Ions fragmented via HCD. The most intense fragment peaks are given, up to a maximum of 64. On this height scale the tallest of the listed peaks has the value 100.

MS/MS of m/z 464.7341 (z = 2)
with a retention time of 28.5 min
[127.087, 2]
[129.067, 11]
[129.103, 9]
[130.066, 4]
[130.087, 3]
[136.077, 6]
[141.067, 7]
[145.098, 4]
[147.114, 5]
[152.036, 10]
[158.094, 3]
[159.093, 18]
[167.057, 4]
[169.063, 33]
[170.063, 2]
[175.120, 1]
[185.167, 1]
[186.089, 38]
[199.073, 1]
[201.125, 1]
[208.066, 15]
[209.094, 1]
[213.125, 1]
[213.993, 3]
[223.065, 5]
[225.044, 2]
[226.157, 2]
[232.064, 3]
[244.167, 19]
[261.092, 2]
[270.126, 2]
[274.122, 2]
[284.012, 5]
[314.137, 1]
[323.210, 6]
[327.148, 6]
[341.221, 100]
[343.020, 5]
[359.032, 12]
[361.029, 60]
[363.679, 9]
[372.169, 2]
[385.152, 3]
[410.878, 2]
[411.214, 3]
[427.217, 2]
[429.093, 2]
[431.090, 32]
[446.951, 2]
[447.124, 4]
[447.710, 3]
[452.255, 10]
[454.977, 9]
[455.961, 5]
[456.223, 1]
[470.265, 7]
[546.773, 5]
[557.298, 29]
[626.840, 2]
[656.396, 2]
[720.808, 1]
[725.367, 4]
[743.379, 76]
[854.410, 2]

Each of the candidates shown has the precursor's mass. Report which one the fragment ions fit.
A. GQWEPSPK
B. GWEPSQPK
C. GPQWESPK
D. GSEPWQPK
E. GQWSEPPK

The answer is E.

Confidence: near certain
Labelled peaks: y1-H2O (129.10); y1-NH3 (130.09); y1 (147.11); a2 (158.09); imm. W (159.09); b2-NH3 (169.06); b2 (186.09); y2-H2O (226.16); y2 (244.17); WS internal (274.12); SEP internal (314.14); y3-H2O (323.21); y3 (341.22); y6-NH3(2+) (363.68); b3 (372.17); y7-H2O(2+) (427.22); y4-H2O (452.26); p-NH3(2+) (456.22); y4 (470.27); y5 (557.30); y6-H2O (725.37); y6 (743.38); y7-NH3 (854.41)